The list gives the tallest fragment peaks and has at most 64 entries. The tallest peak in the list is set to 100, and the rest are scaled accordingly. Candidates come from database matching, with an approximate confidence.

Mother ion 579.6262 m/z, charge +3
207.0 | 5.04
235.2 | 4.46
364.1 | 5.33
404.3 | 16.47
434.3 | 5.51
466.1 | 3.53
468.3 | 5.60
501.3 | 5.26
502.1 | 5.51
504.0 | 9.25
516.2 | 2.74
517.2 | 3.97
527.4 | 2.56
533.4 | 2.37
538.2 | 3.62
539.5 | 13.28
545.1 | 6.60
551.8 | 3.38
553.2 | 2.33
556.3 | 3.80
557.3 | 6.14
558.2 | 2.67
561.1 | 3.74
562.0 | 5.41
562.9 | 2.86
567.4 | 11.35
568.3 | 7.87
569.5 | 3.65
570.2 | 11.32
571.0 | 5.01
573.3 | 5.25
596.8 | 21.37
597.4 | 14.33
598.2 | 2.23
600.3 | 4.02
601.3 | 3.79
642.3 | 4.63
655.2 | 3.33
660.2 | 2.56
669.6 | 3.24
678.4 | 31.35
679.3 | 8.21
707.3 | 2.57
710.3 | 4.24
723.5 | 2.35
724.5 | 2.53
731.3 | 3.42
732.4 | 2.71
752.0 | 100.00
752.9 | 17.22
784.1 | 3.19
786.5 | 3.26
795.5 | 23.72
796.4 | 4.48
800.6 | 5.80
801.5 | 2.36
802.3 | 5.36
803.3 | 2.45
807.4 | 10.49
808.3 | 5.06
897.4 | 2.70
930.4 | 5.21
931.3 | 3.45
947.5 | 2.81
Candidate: FSFYDAAKPIYTSAR
Probability: 99%
PTMs: none; Bonds covered: 11 of 14; From protein: Glucose-1-phosphate adenylyltransferase (KP509_10G070100, A0A8T2U2Y2); Observed mass: 1735.857 Da; Order not fixed by the main ion series: T12-R15
Identified fragments: 235.2 is b2; 404.3 is y7^2; 434.3 is y4; 468.3 is y8^2; 504.0 is y9^2; 539.5 is y10^2; 545.1 is b4; 596.8 is y11^2; 597.4 is y5; 598.2 is y5 iso1; 642.3 is b5-H2O; 660.2 is b5; 678.4 is y12^2; 710.3 is y6; 731.3 is b6; 752.0 is y13^2; 795.5 is y14^2; 802.3 is b7; 803.3 is b7 iso1; 807.4 is y7; 808.3 is y7 iso1; 930.4 is b8; 931.3 is b8 iso1

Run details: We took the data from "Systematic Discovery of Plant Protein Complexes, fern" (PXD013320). organism=Ceratopteris richardii. Frozen fronds powdered, extracted in Tris/NaCl/NP40 buffer, fractionated by SEC (BioSep SEC-s4000), SP3 bead digestion with trypsin, C18 desalting, Orbitrap Fusion data-dependent CID, 75 min gradient. Experimental condition: run type: fraction series; material: frond extract; extract: native extract, size exclusion chromatography. Protease used: trypsin. The instrument used was Orbitrap Fusion. Fragments were measured at unit resolution, so match them within 0.5 m/z.